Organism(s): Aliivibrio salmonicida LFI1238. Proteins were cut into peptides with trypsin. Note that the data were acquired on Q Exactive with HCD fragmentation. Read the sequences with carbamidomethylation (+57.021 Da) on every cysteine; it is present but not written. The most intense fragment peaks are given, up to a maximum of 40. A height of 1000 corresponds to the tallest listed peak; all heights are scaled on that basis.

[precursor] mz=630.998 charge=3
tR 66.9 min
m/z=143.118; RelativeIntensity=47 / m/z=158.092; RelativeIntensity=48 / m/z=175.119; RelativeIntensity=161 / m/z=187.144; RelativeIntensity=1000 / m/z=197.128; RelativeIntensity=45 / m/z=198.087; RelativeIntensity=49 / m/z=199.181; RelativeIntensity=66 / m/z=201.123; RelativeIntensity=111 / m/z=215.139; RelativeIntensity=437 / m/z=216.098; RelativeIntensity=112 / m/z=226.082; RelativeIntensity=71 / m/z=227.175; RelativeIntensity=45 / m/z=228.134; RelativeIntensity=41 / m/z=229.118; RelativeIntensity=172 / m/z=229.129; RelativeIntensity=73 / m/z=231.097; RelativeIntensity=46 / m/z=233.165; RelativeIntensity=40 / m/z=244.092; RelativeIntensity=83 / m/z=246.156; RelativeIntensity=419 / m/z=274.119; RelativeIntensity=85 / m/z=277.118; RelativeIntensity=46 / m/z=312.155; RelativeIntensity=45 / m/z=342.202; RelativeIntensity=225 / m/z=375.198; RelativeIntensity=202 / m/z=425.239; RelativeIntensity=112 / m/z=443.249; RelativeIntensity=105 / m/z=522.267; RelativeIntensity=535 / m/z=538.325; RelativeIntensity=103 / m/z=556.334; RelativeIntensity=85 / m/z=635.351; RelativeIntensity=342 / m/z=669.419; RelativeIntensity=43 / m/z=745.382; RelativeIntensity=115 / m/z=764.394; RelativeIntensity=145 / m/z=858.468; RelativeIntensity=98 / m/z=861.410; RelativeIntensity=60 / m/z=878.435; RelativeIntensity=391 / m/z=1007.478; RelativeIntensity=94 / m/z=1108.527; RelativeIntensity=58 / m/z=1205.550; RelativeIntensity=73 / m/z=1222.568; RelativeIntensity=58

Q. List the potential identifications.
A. TLLDLLNTENELFEAR 99%

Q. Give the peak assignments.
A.
187.14	a2
522.27	y4
215.14	b2
246.16	y2
878.44	y7
635.35	y5
342.20	LLD internal
375.20	y3
229.12	LD internal
175.12	y1
764.39	y6
425.24	b4-H2O
216.10	NT internal
201.12	LD-CO internal
443.25	b4
538.33	b5-H2O
1007.48	y8
556.33	b5
244.09	EN internal
1205.55	y10-NH3
229.13	y2-NH3
226.08	EN-H2O internal
199.18	LL-CO internal
861.41	y7-NH3
1222.57	y10
1108.53	y9
198.09	NT-H2O internal
158.09	y1-NH3
231.10	TE internal
277.12	FE internal
227.18	LL internal
197.13	b2-H2O
669.42	b6
228.13	LN internal

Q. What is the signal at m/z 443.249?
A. You are looking at b4 at m/z 443.249, which corresponds to the first 4 residues (TLLD), charge 1+.

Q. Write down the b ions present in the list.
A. b2, b4, b5 and b6.

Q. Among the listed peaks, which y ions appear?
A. y1, y2, y3, y4, y5, y6, y7, y8, y9 and y10.